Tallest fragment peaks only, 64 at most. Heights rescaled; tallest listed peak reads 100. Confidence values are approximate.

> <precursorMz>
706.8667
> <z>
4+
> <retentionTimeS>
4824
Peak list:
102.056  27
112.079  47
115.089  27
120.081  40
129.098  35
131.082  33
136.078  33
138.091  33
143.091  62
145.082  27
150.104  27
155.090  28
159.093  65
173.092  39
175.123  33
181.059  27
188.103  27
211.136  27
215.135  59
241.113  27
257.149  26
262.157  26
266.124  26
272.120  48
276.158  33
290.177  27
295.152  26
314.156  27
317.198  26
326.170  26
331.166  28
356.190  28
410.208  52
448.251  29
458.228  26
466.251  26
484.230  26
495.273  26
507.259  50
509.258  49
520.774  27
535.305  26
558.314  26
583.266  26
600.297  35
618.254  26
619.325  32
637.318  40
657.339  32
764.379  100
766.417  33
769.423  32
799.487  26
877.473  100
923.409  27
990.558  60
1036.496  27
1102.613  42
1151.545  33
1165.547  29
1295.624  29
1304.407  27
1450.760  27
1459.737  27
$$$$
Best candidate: AAELLEEHREEIVEWLIKESGSTR
How sure: about even
Precursor neutral mass: 2823.438 Da
Peak identities: y7 at 764.379 | y8 at 877.473 | imm W at 159.093 | y9 at 990.558 | y5 at 507.259 | b3 at 272.120 | imm E at 102.056

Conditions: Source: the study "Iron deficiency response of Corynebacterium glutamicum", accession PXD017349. The specimen is from Corynebacterium glutamicum ATCC 13032. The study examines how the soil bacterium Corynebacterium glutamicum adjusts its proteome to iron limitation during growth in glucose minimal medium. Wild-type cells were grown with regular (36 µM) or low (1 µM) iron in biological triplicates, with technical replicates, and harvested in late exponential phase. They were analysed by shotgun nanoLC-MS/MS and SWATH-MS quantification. Recorded for this sample: strain: ATCC 13032; genotype: wild type; material: cells; medium: glucose minimal medium; time: late exponential phase; treatment: regular iron; dose: 36 µM iron. Protease for the digest: trypsin. What were the spectra measured on? TripleTOF 6600.